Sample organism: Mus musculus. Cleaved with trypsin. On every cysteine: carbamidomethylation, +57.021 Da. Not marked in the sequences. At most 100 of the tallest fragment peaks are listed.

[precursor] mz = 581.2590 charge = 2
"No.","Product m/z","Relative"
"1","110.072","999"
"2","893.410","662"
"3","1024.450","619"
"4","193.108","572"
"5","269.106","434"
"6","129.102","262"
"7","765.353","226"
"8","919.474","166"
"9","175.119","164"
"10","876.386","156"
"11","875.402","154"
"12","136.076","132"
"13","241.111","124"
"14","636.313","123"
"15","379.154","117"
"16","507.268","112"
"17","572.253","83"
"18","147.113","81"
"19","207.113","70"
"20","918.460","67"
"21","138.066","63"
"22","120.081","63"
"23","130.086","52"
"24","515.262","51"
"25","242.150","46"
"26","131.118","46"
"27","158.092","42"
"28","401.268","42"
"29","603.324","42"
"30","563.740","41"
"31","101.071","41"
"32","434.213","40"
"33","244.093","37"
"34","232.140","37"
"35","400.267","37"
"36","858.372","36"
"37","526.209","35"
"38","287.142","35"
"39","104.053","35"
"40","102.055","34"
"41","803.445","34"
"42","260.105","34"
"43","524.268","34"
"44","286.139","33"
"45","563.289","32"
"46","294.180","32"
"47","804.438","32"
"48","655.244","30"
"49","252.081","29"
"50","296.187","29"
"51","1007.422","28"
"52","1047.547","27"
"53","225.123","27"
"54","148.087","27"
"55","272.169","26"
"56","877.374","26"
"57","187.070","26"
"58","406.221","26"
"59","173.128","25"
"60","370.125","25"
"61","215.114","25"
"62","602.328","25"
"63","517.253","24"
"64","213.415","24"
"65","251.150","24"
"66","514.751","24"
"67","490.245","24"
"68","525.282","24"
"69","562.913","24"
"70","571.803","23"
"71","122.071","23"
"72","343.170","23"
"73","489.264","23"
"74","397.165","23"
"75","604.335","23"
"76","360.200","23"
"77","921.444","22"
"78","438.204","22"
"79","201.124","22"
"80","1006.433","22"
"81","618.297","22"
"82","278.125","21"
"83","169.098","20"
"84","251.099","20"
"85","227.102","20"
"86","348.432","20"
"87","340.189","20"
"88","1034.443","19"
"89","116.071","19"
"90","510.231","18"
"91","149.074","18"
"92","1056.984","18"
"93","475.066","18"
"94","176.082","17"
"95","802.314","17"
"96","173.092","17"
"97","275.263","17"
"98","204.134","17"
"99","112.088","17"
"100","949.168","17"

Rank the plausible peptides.
* HMQEEFQGR | 0.99

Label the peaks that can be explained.
immonium H = 110.072, y7 = 893.410, y8 = 1024.450, b2 = 269.106, y6 = 765.353, y1 = 175.119, y7-NH3 = 876.386, y7-H2O = 875.402, a2 = 241.111, y5 = 636.313, b3-H2O = 379.154, y4 = 507.268, p-H2O^2+ = 572.253, immonium F = 120.081, y1-NH3 = 158.092, immonium Q = 101.071, y2 = 232.140, b4 = 526.209, immonium M = 104.053, immonium E = 102.055, internal-MQ = 260.105, b5 = 655.244, y8-NH3 = 1007.422, y2-NH3 = 215.114, y4-NH3 = 490.245, y3-NH3 = 343.170, b3 = 397.165, y3 = 360.200, y7-H2O^2+ = 438.204, y8-H2O = 1006.433, y5-H2O = 618.297, b2-H2O = 251.099, b6 = 802.314, immonium R-NH3 = 112.088